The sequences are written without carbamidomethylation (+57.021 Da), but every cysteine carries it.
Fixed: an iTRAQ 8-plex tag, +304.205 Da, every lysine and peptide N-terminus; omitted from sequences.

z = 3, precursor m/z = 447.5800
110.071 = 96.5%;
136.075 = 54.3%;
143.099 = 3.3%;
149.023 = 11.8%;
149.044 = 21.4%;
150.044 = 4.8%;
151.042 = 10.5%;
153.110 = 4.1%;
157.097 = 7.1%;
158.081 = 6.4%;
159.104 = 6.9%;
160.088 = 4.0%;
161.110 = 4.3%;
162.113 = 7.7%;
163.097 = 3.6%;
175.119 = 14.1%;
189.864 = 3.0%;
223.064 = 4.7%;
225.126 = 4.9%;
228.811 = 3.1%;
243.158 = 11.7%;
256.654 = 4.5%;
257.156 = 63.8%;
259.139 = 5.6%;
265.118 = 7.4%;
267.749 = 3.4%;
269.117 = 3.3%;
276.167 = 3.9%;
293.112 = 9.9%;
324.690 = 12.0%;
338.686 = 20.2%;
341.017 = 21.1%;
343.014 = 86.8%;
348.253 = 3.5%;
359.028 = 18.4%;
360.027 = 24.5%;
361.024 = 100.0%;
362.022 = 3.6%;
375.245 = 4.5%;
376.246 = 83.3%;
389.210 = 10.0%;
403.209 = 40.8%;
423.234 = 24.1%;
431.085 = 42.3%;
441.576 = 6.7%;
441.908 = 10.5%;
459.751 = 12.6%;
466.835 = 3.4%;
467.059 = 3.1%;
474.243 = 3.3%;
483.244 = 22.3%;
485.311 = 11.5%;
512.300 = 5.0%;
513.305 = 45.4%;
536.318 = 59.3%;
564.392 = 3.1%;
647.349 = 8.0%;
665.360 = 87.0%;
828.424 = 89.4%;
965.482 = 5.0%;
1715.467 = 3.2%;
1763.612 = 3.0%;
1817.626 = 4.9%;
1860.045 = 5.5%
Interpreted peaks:
ion	m/z
y(1) +R	175.119
y(2) +T	276.167
y(3) +F	423.234
y(4) +L	536.318
y(5) +E	665.360
y(6) +Y	828.424
y(7) +H	965.482
y(7)^2	483.244
b(1) +A	376.246
b(2) +H	513.305
b(2)^2	257.156
b(3)^2 +Y	338.686
b(4)^2 +E	403.209
b(5)^2 +L	459.751
y(2)-NH3	259.139
y(5)-H2O	647.349
y(7)-H2O^2	474.243
a(1)	348.253
a(2)	485.311
prec-H2O^3	441.576
prec-NH3^3	441.908
internal YE-CO	265.118
internal YE	293.112
imm H	110.071
imm Y	136.075
Possible sequences:
1. AHYELFTR: 99%
Calculated mass: 1339.7191 Da
Error: -0.7 ppm
Intensity explained: 62%
Measured neutral mass: 1339.718 Da
Order not fixed by the main ion series: none

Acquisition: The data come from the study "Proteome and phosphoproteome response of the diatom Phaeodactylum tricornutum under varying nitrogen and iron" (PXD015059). The sample was taken from Phaeodactylum tricornutum. Experimental condition: material: cells; fraction: fraction 4. The instrument in this experiment was LTQ Orbitrap Velos.